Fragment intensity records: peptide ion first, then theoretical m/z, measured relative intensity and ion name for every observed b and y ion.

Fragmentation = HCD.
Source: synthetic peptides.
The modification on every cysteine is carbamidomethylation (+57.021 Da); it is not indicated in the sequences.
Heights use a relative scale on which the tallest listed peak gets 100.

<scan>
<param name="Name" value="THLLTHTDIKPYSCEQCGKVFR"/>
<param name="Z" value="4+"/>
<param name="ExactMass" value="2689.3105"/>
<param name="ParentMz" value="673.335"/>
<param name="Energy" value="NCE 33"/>
<MZ>175.119 239.114 322.187 352.198 421.256 460.235 465.282 510.899 512.256 553.597 566.330 580.825 606.372 635.787 663.317 709.003 717.319 742.686 765.845 780.381 818.075 829.893 886.435 894.461 919.463 943.948 994.472 1023.504 1032.547 1063.001 1270.567 1433.630 1530.683</MZ>
<rel>16.1 85.2 10.3 41.1 9.1 16.5 9.7 11.4 6.4 12.1 10.9 6.1 19.1 25.0 10.7 14.5 18.2 12.1 100.0 15.1 31.0 20.3 14.6 20.0 15.6 9.6 17.8 7.2 9.8 9.8 16.4 7.1 13.5</rel>
<label>"y1" "b2" "y2" "b3" "y3" "b8^2+" "b4" "y12^3+" "y8^2+" "y13^3+" "b5" "b10^2+" "y5" "y10^2+" "y16^3+" "y17^3+" "y11^2+" "y18^3+" "y12^2+" "y19^3+" "y20^3+" "y13^2+" "y14^2+" "y7" "b8" "y15^2+" "y16^2+" "y8" "b9" "y17^2+" "y10" "y11" "y12"</label>
</scan>

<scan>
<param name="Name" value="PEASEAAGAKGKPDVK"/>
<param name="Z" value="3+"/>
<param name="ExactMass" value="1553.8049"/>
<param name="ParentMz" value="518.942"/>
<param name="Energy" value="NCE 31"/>
<MZ>147.113 227.103 246.181 298.140 385.172 458.261 485.788 514.214 521.306 549.283 585.251 585.828 629.344 643.377 655.323 664.862 729.383 899.531</MZ>
<rel>18.1 41.2 66.2 13.7 6.1 9.4 6.5 9.2 8.7 6.8 6.8 6.9 16.5 13.0 53.2 100.0 53.9 6.8</rel>
<label>"y1" "b2" "y2" "b3" "b4" "y4" "y10^2+" "b5" "y11^2+" "b12^2+" "b6" "y12^2+" "y13^2+" "y6" "b14^2+" "y14^2+" "y15^2+" "y9"</label>
</scan>

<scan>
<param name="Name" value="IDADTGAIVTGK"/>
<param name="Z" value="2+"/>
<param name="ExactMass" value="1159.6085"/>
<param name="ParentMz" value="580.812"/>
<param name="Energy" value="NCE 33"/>
<MZ>147.113 204.134 229.118 300.155 305.182 404.250 415.182 517.334 588.372 644.289 645.393 746.441 861.468 932.505 1014.510 1047.532</MZ>
<rel>30.5 20.2 100.0 18.0 49.3 39.0 10.0 15.4 10.1 18.5 43.0 56.1 46.8 75.8 11.4 87.5</rel>
<label>"y1" "y2" "b2" "b3" "y3" "y4" "b4" "y5" "y6" "b7" "y7" "y8" "y9" "y10" "b11" "y11"</label>
</scan>

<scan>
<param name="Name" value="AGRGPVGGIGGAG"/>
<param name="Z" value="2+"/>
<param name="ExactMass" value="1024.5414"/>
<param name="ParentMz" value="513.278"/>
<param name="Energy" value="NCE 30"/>
<MZ>129.066 147.076 204.098 261.119 298.169 326.680 342.188 374.203 383.222 411.733 439.241 440.243 475.762 488.246 538.310 587.315 595.331 652.353 684.367 741.389 765.437 822.458 879.480 897.490 950.517 954.512</MZ>
<rel>37.3 86.3 30.5 69.5 0.7 17.3 10.1 12.2 24.1 56.7 1.6 89.7 20.2 17.6 65.5 0.8 25.9 81.8 1.7 1.8 100.0 52.6 78.1 0.7 0.7 0.6</rel>
<label>"b2" "y2" "y3" "y4" "b7^2+" "b8^2+" "b4" "y5" "b9^2+" "b10^2+" "b5" "b11^2+" "b12^2+" "y7" "b6" "y8" "b7" "b8" "y9" "y10" "b9" "b10" "b11" "y11" "b12" "y12"</label>
</scan>

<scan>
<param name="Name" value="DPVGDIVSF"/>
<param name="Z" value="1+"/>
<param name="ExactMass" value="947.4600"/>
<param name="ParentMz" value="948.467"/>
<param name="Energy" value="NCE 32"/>
<MZ>166.086 213.087 253.118 312.155 352.187 369.177 484.204 597.288 696.356 783.388</MZ>
<rel>2.8 16.9 4.4 28.2 2.1 47.9 100.0 75.0 26.2 4.5</rel>
<label>"y1" "b2" "y2" "b3" "y3" "b4" "b5" "b6" "b7" "b8"</label>
</scan>

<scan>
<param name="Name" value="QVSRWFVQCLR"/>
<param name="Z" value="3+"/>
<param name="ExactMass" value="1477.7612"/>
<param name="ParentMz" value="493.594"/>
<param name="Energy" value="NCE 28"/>
<MZ>175.119 228.134 288.203 338.184 448.234 471.267 576.292 582.808 626.324 675.361 675.859 804.415 822.429</MZ>
<rel>17.7 3.3 7.1 3.8 34.9 9.2 95.2 6.5 100.0 38.4 25.5 2.6 14.3</rel>
<label>"y1" "b2" "y2" "y5^2+" "y3" "b4" "y4" "y8^2+" "y9^2+" "y5" "y10^2+" "b6" "y6"</label>
</scan>

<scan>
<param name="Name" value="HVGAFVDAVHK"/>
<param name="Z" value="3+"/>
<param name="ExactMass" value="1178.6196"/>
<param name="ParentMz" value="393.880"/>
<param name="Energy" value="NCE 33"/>
<MZ>147.113 227.642 237.135 284.172 294.156 365.193 383.240 454.277 512.262 569.304 611.330 668.373 726.357</MZ>
<rel>25.0 5.0 56.3 65.2 15.5 92.0 11.6 23.0 100.0 66.3 5.4 12.4 5.9</rel>
<label>"y1" "y4^2+" "b2" "y2" "b3" "b4" "y3" "y4" "b5" "y5" "b6" "y6" "b7"</label>
</scan>

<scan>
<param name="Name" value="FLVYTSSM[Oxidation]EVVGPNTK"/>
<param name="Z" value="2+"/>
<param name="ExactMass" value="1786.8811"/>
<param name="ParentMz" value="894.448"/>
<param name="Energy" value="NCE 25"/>
<MZ>147.113 248.160 261.160 360.228 362.203 459.256 516.278 523.292 615.346 624.339 633.306 711.371 714.414 714.837 764.372 843.457 990.492 1074.481 1077.525 1164.557 1173.550 1265.604 1272.618 1329.640 1428.667 1527.736</MZ>
<rel>3.1 4.7 83.3 44.9 2.4 19.5 100.0 8.4 38.7 7.7 5.8 1.5 13.0 22.5 13.5 11.6 13.6 10.2 23.3 46.9 13.2 63.8 10.8 2.9 59.3 17.1</rel>
<label>"y1" "y2" "b2" "b3" "y3" "y4" "y5" "b4" "y6" "b5" "y12^2+" "b6" "y7" "y13^2+" "y14^2+" "y8" "y9" "b9" "y10" "y11" "b10" "y12" "b11" "b12" "y13" "y14"</label>
</scan>

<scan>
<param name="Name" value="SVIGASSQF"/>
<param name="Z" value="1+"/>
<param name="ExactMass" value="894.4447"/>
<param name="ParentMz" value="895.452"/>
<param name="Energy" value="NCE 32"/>
<MZ>166.086 187.108 294.145 300.192 357.213 381.177 428.250 468.209 515.282 596.267 709.352 730.373</MZ>
<rel>10.9 100.0 68.1 38.4 76.8 30.9 56.5 17.3 22.7 19.7 27.2 6.5</rel>
<label>"y1" "b2" "y2" "b3" "b4" "y3" "b5" "y4" "b6" "y6" "y7" "b8"</label>
</scan>

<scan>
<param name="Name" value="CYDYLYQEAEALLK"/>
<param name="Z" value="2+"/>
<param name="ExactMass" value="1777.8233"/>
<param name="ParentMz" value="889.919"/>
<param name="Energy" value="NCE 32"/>
<MZ>147.113 260.197 324.101 373.281 439.128 444.318 573.361 602.192 644.398 715.276 773.440 878.339 901.499 1064.562 1177.646 1340.710 1455.737 1618.800</MZ>
<rel>6.8 10.7 26.3 7.8 100.0 15.7 9.3 14.4 13.2 6.1 16.1 2.9 24.0 59.5 29.5 13.0 20.1 1.2</rel>
<label>"y1" "y2" "b2" "y3" "b3" "y4" "y5" "b4" "y6" "b5" "y7" "b6" "y8" "y9" "y10" "y11" "y12" "y13"</label>
</scan>

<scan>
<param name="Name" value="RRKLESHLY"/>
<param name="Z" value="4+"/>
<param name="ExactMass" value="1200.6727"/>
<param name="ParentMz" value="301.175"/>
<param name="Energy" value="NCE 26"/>
<MZ>182.081 221.156 295.165 303.179 340.874 342.219 385.735 454.265 519.256 770.463</MZ>
<rel>30.1 3.4 4.5 38.2 4.4 5.2 7.6 100.0 1.8 3.5</rel>
<label>"y1" "b3^2+" "y2" "b7^3+" "b8^3+" "b5^2+" "b6^2+" "b7^2+" "y4" "b6"</label>
</scan>

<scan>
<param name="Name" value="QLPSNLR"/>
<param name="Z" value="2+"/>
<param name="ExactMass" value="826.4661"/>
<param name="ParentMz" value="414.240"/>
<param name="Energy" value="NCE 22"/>
<MZ>175.119 242.150 288.203 293.669 350.211 402.246 489.278 586.331 699.415</MZ>
<rel>1.2 12.0 1.3 67.6 1.2 1.8 7.4 100.0 1.5</rel>
<label>"y1" "b2" "y2" "y5^2+" "y6^2+" "y3" "y4" "y5" "y6"</label>
</scan>

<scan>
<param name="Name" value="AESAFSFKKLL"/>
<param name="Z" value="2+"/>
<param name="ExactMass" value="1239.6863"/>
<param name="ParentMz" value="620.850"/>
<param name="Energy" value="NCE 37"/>
<MZ>132.102 201.087 245.186 288.119 324.726 359.156 368.242 373.281 441.776 477.295 501.376 506.225 520.811 585.332 593.257 648.444 735.476 882.545 953.582 996.515 1040.614 1109.599</MZ>
<rel>9.4 100.0 13.7 39.0 1.2 8.7 3.4 27.7 14.0 5.9 21.0 1.9 12.0 2.2 2.4 10.2 20.7 15.5 4.7 6.8 10.4 1.5</rel>
<label>"y1" "b2" "y2" "b3" "y5^2+" "b4" "y6^2+" "y3" "y7^2+" "y8^2+" "y4" "b5" "y9^2+" "y10^2+" "b6" "y5" "y6" "y7" "y8" "b9" "y9" "b10"</label>
</scan>

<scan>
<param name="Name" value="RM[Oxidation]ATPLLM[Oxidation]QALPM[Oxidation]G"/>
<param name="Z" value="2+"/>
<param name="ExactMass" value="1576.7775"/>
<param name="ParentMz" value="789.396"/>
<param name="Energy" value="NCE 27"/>
<MZ>223.075 304.144 320.127 375.181 400.228 433.212 473.746 476.229 504.249 537.775 573.294 629.836 632.307 678.362 686.365 779.343 799.449 892.427 946.485 1074.543 1102.563 1145.581 1258.665</MZ>
<rel>5.2 0.3 100.0 0.4 1.3 6.1 4.6 5.2 0.3 6.4 18.3 2.5 0.3 0.5 2.7 0.5 5.1 0.3 2.8 1.8 1.1 4.6 41.7</rel>
<label>"y2" "b2" "y3" "b3" "b7^2+" "y4" "b8^2+" "b4" "y5" "b9^2+" "b10^2+" "b11^2+" "y6" "b12^2+" "b6" "y7" "b7" "y8" "b8" "b9" "y10" "b10" "b11"</label>
</scan>